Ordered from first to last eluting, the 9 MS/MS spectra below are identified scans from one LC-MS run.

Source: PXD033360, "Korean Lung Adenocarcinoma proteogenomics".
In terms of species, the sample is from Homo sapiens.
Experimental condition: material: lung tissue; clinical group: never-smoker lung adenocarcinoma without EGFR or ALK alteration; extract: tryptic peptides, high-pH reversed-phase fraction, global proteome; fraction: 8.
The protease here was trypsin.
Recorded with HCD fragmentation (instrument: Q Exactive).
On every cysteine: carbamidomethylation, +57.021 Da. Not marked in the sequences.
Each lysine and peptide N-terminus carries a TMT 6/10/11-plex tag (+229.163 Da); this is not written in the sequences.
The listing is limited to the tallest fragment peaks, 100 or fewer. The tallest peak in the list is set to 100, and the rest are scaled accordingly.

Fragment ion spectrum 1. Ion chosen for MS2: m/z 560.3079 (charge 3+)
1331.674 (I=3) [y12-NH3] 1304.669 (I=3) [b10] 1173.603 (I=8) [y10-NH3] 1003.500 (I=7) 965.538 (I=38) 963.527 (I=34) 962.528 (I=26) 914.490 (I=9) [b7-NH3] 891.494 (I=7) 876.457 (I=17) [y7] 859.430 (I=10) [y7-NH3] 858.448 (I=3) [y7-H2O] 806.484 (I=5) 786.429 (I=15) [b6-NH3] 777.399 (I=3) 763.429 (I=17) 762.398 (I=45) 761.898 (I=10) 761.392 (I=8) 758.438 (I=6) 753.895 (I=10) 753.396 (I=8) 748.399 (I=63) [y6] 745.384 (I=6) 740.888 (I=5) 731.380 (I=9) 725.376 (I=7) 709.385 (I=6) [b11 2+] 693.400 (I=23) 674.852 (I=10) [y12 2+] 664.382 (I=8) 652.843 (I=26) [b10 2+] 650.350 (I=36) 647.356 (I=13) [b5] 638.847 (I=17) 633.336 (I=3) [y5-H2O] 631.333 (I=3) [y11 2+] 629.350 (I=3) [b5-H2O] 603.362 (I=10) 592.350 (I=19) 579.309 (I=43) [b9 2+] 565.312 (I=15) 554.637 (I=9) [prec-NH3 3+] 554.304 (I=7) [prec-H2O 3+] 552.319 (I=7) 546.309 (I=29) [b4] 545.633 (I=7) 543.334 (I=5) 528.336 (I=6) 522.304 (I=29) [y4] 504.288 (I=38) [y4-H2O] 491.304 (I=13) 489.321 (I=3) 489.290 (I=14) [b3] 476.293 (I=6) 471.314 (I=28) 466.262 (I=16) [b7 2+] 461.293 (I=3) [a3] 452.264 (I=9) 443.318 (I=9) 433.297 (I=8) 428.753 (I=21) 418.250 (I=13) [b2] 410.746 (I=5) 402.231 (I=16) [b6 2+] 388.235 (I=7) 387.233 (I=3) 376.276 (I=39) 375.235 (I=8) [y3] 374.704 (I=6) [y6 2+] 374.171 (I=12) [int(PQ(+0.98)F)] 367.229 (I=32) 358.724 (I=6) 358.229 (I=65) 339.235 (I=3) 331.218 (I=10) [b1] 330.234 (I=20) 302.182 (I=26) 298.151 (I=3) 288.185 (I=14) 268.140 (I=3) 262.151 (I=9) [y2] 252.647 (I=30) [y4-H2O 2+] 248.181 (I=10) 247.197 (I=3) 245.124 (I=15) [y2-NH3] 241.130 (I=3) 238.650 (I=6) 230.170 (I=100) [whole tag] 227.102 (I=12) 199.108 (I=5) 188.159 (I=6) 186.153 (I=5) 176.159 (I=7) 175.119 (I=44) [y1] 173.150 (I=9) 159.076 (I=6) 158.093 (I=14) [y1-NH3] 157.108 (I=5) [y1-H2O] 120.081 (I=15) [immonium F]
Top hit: TSAGTRQPQ(+0.98)FISR [0.95]

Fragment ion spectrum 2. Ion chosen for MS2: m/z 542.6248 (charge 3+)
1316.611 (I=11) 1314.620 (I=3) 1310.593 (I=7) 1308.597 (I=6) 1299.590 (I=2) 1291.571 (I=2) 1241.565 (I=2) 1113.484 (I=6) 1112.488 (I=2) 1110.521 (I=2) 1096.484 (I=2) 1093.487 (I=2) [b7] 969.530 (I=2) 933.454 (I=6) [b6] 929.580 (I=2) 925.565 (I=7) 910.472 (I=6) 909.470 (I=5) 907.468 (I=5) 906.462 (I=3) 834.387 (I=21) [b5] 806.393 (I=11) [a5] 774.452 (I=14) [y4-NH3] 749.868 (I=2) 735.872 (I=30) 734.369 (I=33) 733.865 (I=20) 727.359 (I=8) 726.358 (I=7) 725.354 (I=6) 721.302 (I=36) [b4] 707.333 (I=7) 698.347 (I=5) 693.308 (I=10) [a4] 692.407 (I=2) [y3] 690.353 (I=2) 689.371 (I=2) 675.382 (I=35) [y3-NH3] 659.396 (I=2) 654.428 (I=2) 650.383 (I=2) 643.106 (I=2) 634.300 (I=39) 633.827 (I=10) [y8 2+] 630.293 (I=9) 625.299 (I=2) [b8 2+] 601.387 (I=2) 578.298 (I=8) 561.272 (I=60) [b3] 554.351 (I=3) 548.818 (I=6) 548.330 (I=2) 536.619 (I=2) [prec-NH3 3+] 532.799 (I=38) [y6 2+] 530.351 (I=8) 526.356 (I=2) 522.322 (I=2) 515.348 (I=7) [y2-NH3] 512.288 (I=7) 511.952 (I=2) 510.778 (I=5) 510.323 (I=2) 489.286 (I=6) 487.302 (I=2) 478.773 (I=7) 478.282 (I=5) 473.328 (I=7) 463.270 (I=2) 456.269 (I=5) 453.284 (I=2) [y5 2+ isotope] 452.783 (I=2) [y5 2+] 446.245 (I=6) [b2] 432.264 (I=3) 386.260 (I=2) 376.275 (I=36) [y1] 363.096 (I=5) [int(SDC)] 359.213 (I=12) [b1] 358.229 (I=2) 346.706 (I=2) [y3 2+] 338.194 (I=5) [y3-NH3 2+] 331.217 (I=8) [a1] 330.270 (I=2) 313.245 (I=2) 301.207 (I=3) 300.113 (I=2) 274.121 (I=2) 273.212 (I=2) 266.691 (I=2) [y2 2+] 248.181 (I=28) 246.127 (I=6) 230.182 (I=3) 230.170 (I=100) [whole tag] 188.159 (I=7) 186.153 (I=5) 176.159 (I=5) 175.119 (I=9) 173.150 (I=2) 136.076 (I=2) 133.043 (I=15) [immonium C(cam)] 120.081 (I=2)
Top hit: ESDCLVCRK selected as M+1 [0.99]

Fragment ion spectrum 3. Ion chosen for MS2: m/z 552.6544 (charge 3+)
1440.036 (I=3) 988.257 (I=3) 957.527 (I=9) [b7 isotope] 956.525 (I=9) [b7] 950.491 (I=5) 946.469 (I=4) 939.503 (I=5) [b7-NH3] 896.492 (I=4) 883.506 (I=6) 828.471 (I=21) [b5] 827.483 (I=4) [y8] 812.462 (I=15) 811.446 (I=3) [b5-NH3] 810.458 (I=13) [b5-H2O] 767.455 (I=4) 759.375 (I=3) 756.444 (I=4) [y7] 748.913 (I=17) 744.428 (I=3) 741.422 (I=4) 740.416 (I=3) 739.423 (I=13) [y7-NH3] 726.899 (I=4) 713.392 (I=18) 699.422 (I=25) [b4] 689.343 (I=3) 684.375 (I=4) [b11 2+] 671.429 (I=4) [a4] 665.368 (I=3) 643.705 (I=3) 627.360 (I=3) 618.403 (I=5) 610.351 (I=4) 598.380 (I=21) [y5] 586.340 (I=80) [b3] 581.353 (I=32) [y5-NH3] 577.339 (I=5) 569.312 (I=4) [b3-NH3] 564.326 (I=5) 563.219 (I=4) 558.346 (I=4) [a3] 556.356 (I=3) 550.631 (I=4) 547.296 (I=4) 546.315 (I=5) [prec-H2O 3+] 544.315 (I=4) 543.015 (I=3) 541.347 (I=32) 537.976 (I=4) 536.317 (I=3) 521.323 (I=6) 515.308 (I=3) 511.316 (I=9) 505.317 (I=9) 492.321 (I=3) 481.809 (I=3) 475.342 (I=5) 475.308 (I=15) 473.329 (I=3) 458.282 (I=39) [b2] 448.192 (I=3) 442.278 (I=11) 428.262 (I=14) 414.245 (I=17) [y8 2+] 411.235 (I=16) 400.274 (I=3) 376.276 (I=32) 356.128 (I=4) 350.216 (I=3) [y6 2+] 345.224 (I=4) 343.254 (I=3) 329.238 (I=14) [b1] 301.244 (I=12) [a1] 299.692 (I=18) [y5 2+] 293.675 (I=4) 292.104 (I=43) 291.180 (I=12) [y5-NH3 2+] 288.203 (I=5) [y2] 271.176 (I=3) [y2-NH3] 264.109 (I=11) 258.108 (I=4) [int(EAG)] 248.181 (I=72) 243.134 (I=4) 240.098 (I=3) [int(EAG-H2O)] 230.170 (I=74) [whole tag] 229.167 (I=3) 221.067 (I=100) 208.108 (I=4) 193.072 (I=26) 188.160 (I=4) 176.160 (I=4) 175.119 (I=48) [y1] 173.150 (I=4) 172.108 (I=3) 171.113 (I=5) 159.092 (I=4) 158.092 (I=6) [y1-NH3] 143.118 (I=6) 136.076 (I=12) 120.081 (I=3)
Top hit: VEQIEAGTPGRLR selected as M+1 [0.99]

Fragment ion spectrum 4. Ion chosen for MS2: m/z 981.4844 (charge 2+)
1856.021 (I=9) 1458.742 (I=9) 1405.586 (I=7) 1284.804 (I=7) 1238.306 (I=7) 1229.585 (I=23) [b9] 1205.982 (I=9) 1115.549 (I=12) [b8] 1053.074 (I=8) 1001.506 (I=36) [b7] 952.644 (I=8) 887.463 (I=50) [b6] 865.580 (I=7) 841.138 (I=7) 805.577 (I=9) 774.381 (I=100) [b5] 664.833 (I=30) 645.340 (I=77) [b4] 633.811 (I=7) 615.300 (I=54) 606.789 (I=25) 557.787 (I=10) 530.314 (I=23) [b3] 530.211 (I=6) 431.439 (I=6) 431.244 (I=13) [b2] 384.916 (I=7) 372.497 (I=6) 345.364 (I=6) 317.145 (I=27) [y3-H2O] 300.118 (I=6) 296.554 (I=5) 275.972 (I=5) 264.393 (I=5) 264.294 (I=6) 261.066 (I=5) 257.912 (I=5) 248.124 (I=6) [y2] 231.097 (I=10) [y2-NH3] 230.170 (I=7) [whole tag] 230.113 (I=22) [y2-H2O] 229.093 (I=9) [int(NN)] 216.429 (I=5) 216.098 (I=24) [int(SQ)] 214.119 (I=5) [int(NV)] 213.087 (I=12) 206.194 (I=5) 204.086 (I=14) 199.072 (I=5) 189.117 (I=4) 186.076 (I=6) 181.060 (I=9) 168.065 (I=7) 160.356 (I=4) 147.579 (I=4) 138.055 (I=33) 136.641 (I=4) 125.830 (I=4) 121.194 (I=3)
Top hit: NSVDELNNNVEAVSQT [0.99]

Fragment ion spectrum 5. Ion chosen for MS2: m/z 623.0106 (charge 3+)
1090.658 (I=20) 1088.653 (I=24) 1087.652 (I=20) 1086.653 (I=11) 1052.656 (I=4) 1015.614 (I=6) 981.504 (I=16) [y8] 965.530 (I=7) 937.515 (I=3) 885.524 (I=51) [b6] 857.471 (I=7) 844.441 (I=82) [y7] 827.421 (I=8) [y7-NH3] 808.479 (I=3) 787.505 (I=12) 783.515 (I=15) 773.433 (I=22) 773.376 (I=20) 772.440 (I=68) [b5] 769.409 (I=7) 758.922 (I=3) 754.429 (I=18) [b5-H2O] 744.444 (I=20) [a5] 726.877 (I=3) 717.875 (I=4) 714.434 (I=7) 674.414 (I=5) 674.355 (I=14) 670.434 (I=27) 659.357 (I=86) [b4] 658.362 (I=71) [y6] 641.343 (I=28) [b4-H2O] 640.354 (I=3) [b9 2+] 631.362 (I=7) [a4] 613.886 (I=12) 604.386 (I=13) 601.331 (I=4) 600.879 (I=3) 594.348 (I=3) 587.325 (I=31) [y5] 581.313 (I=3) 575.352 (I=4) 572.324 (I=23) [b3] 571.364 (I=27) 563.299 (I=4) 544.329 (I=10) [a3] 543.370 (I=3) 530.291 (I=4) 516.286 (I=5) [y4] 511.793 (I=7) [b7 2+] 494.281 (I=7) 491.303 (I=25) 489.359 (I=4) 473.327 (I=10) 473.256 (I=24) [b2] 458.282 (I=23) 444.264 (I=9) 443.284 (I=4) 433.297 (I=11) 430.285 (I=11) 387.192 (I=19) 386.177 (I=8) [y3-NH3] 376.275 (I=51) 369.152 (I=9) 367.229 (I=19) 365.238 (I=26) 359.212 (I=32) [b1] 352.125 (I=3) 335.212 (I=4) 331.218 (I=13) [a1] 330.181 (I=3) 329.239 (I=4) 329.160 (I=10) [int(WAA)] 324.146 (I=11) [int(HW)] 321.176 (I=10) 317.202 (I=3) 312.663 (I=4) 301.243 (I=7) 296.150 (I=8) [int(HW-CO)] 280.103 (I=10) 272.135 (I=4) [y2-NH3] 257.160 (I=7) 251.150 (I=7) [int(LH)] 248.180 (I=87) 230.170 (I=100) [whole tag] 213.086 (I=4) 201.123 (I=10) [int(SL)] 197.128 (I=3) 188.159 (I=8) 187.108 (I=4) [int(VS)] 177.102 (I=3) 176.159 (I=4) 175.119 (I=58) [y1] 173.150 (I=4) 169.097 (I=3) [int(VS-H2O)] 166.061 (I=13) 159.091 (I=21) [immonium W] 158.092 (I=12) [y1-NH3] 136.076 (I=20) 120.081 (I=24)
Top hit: ENVSLLHWAAINNR selected as M+1 [0.99]

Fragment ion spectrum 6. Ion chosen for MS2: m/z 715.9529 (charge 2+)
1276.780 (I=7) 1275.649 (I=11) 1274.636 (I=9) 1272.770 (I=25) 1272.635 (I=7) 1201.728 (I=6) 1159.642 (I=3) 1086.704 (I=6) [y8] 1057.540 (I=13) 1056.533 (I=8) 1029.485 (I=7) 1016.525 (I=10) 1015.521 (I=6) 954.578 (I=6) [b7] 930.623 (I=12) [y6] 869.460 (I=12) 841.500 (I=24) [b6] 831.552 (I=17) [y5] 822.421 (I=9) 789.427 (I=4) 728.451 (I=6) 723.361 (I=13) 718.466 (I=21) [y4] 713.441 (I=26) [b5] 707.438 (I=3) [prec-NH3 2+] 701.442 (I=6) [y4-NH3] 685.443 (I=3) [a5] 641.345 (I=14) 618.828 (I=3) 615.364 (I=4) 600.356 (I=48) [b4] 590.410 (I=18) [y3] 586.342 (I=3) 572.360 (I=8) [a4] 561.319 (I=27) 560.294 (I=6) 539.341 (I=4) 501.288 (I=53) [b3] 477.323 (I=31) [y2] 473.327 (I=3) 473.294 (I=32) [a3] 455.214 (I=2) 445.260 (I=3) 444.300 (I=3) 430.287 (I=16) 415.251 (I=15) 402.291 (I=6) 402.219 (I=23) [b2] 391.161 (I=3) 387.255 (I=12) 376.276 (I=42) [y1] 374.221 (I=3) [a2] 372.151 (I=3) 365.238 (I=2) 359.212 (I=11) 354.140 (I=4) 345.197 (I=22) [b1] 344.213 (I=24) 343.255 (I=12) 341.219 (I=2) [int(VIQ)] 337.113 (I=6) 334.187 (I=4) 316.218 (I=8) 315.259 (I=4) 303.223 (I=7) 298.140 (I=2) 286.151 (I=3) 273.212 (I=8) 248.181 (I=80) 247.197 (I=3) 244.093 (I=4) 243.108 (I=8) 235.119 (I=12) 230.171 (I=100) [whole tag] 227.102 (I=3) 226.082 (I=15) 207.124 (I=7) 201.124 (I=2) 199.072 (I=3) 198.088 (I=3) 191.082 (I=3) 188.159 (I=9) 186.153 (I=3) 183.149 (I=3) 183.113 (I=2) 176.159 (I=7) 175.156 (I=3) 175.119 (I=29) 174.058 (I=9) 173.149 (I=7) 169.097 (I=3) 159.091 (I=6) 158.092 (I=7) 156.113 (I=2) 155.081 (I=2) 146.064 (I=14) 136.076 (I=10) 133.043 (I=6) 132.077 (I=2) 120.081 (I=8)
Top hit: DGVVIQLTK [0.99]

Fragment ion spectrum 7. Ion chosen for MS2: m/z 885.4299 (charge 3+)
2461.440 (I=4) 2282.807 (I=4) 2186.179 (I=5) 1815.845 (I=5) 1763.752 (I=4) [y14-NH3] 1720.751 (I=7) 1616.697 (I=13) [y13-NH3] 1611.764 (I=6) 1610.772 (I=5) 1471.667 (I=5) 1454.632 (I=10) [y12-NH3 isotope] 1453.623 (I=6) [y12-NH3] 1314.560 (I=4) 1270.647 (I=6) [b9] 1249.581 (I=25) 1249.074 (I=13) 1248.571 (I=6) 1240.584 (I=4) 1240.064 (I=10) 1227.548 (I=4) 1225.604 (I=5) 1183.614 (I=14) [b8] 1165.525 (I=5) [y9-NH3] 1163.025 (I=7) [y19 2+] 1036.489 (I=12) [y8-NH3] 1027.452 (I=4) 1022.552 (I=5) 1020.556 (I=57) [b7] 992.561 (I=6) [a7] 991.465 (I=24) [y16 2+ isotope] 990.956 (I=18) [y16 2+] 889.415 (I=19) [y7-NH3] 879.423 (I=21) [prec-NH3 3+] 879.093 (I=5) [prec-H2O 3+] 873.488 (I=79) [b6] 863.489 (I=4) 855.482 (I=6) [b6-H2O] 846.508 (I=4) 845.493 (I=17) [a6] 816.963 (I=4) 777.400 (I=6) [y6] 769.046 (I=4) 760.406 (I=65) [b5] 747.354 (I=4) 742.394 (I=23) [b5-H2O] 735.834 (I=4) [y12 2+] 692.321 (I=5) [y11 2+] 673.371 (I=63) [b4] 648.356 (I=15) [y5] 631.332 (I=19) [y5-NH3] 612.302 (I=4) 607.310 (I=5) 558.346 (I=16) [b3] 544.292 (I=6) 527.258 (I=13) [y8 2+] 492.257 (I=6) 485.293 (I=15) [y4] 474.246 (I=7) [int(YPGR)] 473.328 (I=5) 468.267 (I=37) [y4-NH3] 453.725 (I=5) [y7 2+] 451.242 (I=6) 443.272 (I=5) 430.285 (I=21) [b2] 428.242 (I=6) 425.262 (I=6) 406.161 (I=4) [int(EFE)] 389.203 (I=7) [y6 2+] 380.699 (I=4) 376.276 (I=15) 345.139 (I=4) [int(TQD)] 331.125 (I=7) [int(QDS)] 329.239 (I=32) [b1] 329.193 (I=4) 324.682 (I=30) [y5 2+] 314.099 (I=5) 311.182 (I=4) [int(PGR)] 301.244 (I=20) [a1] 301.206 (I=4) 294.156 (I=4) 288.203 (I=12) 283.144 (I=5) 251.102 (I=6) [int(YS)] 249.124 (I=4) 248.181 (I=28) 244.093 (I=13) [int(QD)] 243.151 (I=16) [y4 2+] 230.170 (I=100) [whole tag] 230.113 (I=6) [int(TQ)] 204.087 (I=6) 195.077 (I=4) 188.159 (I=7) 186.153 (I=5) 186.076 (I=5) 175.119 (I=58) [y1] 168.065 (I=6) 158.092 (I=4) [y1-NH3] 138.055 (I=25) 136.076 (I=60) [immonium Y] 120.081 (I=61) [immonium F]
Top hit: VTQDSLFYSSNEFEEYPGRR selected as M+1 [0.99]

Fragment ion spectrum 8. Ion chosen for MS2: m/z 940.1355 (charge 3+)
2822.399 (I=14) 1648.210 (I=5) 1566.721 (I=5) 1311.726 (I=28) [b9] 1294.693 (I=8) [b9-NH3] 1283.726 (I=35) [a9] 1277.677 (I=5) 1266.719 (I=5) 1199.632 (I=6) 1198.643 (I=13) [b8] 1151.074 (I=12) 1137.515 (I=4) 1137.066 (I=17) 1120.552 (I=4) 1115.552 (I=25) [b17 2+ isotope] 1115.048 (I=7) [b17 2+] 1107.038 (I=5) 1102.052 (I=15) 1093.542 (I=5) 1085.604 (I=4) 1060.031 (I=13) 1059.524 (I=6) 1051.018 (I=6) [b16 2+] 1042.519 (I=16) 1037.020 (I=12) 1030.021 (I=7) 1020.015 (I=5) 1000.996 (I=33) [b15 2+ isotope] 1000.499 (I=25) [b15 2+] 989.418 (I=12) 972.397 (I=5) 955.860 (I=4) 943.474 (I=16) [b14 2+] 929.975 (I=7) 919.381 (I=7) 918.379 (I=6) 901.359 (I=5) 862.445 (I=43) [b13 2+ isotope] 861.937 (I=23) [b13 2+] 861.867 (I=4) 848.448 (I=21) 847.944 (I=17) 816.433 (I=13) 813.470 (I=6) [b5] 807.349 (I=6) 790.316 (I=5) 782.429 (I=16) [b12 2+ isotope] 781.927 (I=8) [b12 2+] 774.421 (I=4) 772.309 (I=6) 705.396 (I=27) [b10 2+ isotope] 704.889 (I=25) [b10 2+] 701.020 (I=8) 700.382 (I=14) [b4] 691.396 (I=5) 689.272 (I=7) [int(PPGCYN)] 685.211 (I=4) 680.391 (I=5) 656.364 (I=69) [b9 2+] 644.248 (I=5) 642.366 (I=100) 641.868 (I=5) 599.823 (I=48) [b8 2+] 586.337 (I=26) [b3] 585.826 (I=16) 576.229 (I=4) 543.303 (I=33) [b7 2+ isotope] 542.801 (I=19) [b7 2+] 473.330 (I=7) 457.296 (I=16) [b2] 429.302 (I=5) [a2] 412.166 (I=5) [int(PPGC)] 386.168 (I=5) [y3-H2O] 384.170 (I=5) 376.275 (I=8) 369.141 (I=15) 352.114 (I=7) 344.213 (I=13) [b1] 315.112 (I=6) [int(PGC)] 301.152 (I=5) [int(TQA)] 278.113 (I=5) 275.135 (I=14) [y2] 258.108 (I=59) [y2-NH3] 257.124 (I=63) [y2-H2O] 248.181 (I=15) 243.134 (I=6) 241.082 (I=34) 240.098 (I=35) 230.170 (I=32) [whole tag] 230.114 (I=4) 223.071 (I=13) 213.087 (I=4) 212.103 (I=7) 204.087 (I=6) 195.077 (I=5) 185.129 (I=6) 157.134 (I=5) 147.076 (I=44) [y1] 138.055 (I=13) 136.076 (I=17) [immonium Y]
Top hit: NLENIRDNLPPGCYNTQALEQQ selected as M+2 [0.98]

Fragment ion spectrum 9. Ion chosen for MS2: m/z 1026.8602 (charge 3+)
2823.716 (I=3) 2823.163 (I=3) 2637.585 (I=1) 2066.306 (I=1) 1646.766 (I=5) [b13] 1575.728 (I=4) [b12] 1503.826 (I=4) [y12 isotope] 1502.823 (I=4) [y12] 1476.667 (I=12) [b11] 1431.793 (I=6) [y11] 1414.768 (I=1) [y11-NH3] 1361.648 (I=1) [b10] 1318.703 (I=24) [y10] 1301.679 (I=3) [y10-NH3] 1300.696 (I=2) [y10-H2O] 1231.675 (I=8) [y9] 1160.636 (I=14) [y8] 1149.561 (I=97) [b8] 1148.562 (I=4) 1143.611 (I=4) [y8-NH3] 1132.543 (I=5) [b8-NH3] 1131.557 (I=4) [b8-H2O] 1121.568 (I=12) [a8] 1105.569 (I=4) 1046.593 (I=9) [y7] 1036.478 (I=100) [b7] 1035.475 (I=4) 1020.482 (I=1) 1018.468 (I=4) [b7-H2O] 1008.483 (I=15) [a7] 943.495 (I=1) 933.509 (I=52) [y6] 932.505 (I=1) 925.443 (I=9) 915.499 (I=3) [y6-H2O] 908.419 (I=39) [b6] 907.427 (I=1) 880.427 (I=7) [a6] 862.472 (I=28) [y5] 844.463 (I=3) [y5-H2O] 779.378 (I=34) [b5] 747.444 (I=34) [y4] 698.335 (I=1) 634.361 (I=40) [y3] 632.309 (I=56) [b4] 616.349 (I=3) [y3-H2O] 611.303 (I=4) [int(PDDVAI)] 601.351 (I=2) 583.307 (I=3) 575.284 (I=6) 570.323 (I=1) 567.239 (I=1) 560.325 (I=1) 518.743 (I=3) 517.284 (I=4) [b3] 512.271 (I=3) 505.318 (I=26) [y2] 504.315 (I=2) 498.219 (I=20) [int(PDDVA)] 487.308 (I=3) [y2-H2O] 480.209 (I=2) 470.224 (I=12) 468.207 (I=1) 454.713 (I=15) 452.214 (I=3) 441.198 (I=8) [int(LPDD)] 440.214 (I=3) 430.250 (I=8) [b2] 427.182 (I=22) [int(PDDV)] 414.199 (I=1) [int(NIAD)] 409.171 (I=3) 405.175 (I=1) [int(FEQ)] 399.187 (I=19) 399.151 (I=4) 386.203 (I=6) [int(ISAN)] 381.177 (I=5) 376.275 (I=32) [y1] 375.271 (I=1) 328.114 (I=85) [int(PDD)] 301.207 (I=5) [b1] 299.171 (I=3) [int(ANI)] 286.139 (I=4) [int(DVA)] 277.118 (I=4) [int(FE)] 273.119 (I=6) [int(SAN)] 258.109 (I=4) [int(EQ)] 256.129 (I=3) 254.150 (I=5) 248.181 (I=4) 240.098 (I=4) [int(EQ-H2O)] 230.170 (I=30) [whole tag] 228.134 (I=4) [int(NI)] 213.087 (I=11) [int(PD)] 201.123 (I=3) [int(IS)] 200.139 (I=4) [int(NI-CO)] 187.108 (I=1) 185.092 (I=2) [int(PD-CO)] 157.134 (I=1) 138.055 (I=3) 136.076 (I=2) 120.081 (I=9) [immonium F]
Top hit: AESDFEQLPDDVAISANIADIEEK selected as M+1 [0.99]